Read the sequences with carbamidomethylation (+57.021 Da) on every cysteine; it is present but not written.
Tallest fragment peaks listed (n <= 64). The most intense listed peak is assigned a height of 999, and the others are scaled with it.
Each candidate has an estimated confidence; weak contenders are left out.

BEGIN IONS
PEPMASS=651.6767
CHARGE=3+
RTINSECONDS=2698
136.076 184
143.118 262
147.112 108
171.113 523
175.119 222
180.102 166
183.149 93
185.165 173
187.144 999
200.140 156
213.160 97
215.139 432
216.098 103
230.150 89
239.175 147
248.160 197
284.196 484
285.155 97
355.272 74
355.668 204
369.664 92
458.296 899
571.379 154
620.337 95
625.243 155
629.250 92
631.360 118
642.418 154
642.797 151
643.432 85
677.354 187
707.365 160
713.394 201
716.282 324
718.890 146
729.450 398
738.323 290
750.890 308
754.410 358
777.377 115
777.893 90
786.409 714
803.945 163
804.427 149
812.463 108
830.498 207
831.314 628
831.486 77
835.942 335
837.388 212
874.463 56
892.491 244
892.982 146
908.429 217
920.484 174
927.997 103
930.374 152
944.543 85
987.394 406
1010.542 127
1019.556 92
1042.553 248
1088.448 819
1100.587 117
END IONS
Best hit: TPEHCIVATNTSAIPITK
Chance of being right: 0.99
Runners-up: none
Mods: only the fixed ones
Molecular formula: C84H141N23O28S
Intensity explained: 29%
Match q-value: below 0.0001
Source protein: Trifunctional enzyme subunit alpha, mitochondrial (A0A7M7GF85)
Observed mass: 1952.008 Da
Matched peaks:
147.112,y1
171.113,a2
230.150,y2-H2O
248.160,y2
284.196,int(IVA)
369.664,b6 2+
458.296,y4
571.379,y5
625.243,b5
642.418,y6
729.450,y7
738.323,b6
804.427,y15-H2O 2+
830.498,y8
837.388,b7
908.429,b8
944.543,y9
Probable co-eluting peptide: GNIVNVSSVTGTR, charge 2, m/z 652.35; its peaks: y1 175.119, b3 285.155, y6 620.337, y7 707.365, y9 920.484

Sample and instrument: The sample was obtained from Nasonia vitripennis. Peptides were produced with trypsin as the protease. Data were collected on Q Exactive HF.